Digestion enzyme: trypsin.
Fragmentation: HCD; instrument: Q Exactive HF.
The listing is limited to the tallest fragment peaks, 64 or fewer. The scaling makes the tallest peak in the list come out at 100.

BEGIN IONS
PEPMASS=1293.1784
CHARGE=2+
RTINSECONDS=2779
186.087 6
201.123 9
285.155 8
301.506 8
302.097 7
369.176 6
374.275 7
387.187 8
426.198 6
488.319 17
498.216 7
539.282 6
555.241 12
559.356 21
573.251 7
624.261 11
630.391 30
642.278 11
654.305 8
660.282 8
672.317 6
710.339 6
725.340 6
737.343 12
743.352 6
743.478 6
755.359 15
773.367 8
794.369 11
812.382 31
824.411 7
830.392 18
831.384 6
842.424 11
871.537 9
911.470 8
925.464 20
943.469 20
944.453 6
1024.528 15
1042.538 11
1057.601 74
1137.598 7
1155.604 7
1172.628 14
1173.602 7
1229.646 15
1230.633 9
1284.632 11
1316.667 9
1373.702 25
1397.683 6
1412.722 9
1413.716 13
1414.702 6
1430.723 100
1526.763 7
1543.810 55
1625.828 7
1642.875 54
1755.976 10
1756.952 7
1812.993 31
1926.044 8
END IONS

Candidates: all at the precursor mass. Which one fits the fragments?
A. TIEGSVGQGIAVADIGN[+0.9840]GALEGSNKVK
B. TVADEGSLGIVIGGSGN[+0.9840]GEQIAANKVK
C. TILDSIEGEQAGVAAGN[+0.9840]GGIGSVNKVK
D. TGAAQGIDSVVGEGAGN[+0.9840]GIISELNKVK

Best fit: B

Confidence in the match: almost certain, 99%
Assigned peaks:
int AN: 186.087
b2: 201.123
int DEG: 302.097
b4-H2O: 369.176
y3: 374.275
b4: 387.187
y4: 488.319
b5-H2O: 498.216
b6-H2O: 555.241
y5: 559.356
b6: 573.251
y6: 630.391
b7-H2O: 642.278
b7: 660.282
y7: 743.478
b8-H2O: 755.359
b8: 773.367
b9-H2O: 812.382
b9: 830.392
y8: 871.537
b10-H2O: 925.464
b10: 943.469
b11-H2O: 1024.528
b11: 1042.538
y10: 1057.601
y11: 1172.628
y12: 1229.646
y13: 1316.667
y14: 1373.702
y15-H2O: 1412.722
b16: 1413.716
y15: 1430.723
y16: 1543.810
y17: 1642.875
y18: 1755.976
y19: 1812.993